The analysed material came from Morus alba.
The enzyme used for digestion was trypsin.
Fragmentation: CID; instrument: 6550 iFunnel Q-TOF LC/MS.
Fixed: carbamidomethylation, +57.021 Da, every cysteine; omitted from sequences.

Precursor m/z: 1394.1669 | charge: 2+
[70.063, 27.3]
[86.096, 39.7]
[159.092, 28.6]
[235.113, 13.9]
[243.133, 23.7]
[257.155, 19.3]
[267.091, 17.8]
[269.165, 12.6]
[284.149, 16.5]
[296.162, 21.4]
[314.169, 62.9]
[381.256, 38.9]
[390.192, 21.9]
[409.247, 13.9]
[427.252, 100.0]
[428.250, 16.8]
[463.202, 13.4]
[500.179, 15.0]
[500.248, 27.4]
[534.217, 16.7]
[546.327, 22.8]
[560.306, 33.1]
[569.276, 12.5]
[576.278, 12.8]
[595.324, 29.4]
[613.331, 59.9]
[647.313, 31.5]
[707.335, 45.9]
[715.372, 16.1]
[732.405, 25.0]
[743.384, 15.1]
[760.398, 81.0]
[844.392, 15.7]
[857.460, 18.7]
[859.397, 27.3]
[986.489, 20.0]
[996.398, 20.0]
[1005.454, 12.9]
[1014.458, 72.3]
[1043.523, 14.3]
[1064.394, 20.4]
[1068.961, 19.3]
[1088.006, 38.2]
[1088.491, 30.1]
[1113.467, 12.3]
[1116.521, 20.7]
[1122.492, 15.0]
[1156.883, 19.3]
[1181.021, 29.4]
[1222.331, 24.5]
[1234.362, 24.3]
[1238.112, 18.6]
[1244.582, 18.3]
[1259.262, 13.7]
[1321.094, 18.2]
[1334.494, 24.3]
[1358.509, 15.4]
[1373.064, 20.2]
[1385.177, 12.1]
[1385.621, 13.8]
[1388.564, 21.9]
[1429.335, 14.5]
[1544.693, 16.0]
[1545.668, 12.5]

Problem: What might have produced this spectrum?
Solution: EIALWFPEGTVNWQSNAHPWIYE - 99%

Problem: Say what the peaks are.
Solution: b4 = 427.252 | b6 = 760.398 | y17²⁺ = 1014.458 | b3 = 314.169 | b5 = 613.331 | y5 = 707.335 | imm L/I = 86.096 | y18²⁺ = 1088.006 | y19²⁺ = 1181.021 | b5-H2O = 595.324 | imm W = 159.092 | imm P = 70.063 | a6 = 732.405 | b2 = 243.133 | b3-H2O = 296.162 | y9 = 1116.521 | b8 = 986.489 | b7 = 857.460 | y10 = 1244.582 | y12 = 1544.693 | y6 = 844.392 | b9 = 1043.523 | b4-H2O = 409.247 | p-NH3²⁺ = 1385.621 | y17-H2O²⁺ = 1005.454 | p-H2O²⁺ = 1385.177

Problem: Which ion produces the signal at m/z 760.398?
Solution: Peak at m/z 760.398, assigned b6: the first 6 residues (EIALWF), charge 1+.

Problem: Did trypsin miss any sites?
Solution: None present.

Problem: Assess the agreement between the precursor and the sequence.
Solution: The error is +2.3 ppm, given a calculated m/z of 1394.1637.

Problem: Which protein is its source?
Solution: Nucleoside diphosphate kinase (L484_001634, W9SL33, Morus notabilis), residues 126 to 148.